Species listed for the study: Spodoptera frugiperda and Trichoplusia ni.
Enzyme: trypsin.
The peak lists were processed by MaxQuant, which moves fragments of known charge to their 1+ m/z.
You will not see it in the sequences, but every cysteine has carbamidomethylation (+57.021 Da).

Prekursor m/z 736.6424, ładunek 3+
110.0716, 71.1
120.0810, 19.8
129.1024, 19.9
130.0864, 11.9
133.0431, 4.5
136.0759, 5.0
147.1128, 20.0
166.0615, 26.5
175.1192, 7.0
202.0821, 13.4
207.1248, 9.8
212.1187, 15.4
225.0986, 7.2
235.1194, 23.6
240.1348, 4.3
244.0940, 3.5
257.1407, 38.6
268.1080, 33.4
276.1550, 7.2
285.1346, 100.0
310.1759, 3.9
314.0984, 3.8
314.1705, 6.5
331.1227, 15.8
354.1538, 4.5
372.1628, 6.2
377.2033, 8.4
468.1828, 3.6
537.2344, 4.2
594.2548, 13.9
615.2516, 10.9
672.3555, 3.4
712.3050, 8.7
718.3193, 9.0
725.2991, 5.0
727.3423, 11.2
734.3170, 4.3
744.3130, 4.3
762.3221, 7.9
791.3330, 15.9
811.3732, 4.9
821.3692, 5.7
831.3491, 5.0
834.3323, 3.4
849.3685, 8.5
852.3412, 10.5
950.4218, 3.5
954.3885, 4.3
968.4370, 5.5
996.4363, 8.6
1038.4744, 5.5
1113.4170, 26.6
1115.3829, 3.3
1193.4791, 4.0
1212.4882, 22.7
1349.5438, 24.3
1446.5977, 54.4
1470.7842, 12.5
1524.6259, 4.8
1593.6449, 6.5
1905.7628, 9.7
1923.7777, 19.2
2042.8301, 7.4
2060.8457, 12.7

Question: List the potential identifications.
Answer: {"FHSNEFPHVCTEEGCTEK": "almost certain, 99%"}

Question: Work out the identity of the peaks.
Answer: 110.0716 -> Imm-H, 120.0810 -> Imm-F, 129.1024 -> y1-H2O, 130.0864 -> y1-NH3, 133.0431 -> Imm-C(cam), 147.1128 -> y1, 202.0821 -> int. SN, 207.1248 -> int. PH-CO, 225.0986 -> int. HS, 235.1194 -> int. PH, 244.0940 -> int. NE, 257.1407 -> a2, 276.1550 -> y2, 285.1346 -> b2, 331.1227 -> int. SNE, 354.1538 -> b3-H2O, 372.1628 -> b3, 377.2033 -> y3, 468.1828 -> int. HSNE, 537.2344 -> y4, 594.2548 -> y5, 615.2516 -> b5, 744.3130 -> b6-H2O, 762.3221 -> b6, 834.3323 -> y7-H2O, 852.3412 -> y7, 968.4370 -> a8, 996.4363 -> b8, 1113.4170 -> y9, 1212.4882 -> y10, 1349.5438 -> y11, 1446.5977 -> y12, 1905.7628 -> y16-H2O, 1923.7777 -> y16, 2042.8301 -> y17-H2O, 2060.8457 -> y17

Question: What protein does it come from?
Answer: Uncharacterized protein LOC118267035 (LOC118267035, A0A9R0EIT7, Spodoptera frugiperda), residues 1063 to 1080 (not unique: other genes encoding it, 1).